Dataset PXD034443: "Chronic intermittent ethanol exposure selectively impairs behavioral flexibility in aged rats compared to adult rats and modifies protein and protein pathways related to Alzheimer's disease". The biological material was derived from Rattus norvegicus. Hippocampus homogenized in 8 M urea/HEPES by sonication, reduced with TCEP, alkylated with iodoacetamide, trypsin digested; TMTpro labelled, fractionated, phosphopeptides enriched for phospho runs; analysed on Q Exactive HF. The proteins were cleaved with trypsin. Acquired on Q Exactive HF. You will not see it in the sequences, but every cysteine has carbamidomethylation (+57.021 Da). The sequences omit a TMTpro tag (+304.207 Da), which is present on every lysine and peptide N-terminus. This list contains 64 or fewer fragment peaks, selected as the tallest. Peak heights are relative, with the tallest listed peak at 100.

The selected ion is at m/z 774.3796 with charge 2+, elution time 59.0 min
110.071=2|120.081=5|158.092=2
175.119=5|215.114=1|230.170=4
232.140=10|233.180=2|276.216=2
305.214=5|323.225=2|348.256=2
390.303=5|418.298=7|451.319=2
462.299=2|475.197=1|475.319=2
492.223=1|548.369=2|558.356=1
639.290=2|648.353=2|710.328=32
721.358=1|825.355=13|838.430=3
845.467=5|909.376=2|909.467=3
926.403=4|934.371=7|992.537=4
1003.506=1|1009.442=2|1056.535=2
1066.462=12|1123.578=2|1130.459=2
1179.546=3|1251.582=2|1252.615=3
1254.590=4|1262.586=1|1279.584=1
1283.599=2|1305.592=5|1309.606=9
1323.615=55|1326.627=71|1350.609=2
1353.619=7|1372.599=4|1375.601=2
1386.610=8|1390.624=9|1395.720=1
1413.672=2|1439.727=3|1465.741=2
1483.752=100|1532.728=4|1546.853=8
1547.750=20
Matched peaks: {"175.119": "y1+", "232.140": "y2+", "492.223": "y4+", "639.290": "y5+", "710.328": "y6+", "825.355": "y7+", "926.403": "y8+", "1130.459": "y10+", "418.298": "b1+", "475.319": "b2+", "838.430": "b5+", "909.467": "b6+", "1056.535": "b7+", "158.092": "y1-NH3+", "215.114": "y2-NH3+", "475.197": "y4-NH3+", "909.376": "y8-NH3+", "1009.442": "y9-CH4SO+", "1066.462": "y10-CH4SO+", "558.356": "b3-CH4SO+", "845.467": "b6-CH4SO+", "992.537": "b7-CH4SO+", "1123.578": "b8-CH4SO+", "1252.615": "b9-CH4SO+", "390.303": "a1+", "1547.750": "parent+", "120.081": "F immonium", "305.214": "cleaved tag"}
Best hit: LGM[+15.9949]TDAFMEGR
Match probability: 99%
Modified residues: oxidation on M3
Precursor mass error: +0.1 ppm
Intensity explained: 31%
Cleavages seen: 9 of 10
Organism: Rattus norvegicus
Precursor neutral mass: 1546.745 Da